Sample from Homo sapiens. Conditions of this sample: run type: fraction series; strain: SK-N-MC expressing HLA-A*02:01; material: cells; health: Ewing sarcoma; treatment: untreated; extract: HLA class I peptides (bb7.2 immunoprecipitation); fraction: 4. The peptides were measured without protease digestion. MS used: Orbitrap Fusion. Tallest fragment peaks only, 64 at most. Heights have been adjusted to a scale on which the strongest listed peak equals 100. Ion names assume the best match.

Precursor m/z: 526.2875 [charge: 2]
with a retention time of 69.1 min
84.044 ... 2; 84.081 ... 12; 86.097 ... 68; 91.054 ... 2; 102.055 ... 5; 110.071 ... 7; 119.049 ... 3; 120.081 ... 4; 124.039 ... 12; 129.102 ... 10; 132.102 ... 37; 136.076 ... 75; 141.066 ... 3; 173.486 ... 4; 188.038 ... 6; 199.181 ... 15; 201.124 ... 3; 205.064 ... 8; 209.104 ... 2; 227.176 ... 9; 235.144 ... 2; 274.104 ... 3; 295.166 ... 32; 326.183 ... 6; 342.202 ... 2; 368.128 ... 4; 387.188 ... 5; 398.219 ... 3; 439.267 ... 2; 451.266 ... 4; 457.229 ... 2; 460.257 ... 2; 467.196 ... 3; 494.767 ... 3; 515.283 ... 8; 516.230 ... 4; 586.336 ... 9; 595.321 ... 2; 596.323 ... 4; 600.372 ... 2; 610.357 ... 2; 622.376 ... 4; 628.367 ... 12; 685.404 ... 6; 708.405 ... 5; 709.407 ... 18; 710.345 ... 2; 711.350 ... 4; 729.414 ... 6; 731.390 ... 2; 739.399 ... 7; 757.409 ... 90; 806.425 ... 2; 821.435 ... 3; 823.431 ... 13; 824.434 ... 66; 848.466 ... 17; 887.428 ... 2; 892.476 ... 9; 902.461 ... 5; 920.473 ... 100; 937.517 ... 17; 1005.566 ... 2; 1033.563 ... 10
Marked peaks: imm E-18 84.044 | imm K-17 84.081 | imm L/I 86.097 | imm E 102.055 | y1 132.102 | imm Y 136.076 | internal GTD 274.104 | y2 295.166 | internal LGTD 387.188 | b5 515.283 | a6 600.372 | b6-18 610.357 | b6 628.367 | a7 729.414 | b7-18 739.399 | b7 757.409 | a8 892.476 | b8-18 902.461 | b8 920.473
Candidate peptides:
#1 KLGTDLEYL (0.98)
Modifications: none; Molecular formula: C48H78N10O16; Theoretical neutral mass: 1050.5597 Da; Precursor error: +0.7 ppm; Share of listed intensity explained: 60%; Neutral mass: 1050.560 Da
Apparently also in the isolation window: ILDSGIYRI, charge 2, m/z 525.30; its peaks: b2 227.176 | b3 342.202 | y3 451.266 | y6 708.405 | y7 823.431